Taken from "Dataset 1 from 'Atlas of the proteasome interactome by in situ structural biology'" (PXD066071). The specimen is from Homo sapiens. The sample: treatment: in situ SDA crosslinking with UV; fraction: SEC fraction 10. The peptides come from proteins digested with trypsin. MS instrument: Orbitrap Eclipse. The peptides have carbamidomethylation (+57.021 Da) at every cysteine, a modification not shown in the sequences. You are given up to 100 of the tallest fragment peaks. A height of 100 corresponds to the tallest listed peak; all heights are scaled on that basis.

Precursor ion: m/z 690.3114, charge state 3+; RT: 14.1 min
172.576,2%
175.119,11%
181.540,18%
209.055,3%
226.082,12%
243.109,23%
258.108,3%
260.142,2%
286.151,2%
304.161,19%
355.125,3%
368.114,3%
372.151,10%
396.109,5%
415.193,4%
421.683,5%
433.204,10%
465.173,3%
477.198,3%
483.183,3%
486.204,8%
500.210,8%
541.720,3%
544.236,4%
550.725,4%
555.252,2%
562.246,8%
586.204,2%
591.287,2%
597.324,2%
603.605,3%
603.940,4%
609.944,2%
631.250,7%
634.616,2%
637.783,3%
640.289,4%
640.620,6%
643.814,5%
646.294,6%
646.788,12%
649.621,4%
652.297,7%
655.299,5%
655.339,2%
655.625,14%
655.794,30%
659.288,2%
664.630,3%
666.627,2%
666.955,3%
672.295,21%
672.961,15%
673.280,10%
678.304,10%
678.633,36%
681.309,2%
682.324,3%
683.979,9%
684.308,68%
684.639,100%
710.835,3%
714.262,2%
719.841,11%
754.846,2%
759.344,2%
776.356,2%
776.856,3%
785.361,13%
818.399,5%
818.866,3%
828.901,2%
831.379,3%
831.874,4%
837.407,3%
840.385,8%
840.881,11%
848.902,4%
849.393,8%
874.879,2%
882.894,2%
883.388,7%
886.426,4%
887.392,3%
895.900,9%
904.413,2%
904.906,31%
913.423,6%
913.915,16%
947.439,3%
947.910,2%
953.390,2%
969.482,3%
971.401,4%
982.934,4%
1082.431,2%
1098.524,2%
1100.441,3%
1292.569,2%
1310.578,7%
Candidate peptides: {"NQEQMKPLEEKQEEER with an aluminium ion in place of three protons (+23.958 Da); the site is not settled": "highly likely"}
Protein's organism: Homo sapiens
Fragment assignments:
175.119	y1
226.082	b2-NH3
243.109	b2
258.108	int(QE)
260.142	int(MK)
286.151	y2-H2O
304.161	y2
355.125	b3-NH3
372.151	b3
415.193	y3-H2O
421.683	y6++
433.204	y3
477.198	y7-H2O++
483.183	b4-NH3
486.204	y7++
500.210	b4
541.720	y8-H2O++
550.725	y8++
586.204	y4
597.324	int(PLEEK)
631.250	b5
646.788	y10-H2O++
652.297	y15+++
655.794	y10++
684.308	parent-H2O+++
684.639	parent-NH3+++
710.835	y11-H2O++
714.262	y5
719.841	y11++
759.344	b6
776.356	y12-H2O++
776.856	y12-H2O++ M+1
785.361	y12++
818.866	b13++
840.385	y13-H2O++
840.881	y13-NH3++
849.393	y13++
874.879	b14-NH3++
883.388	b14++
904.906	y14-H2O++
913.915	y14++
947.910	b15++
953.390	y7-H2O
969.482	b8
971.401	y7
1082.431	y8-H2O
1098.524	b9
1100.441	y8
1292.569	y10-H2O
1310.578	y10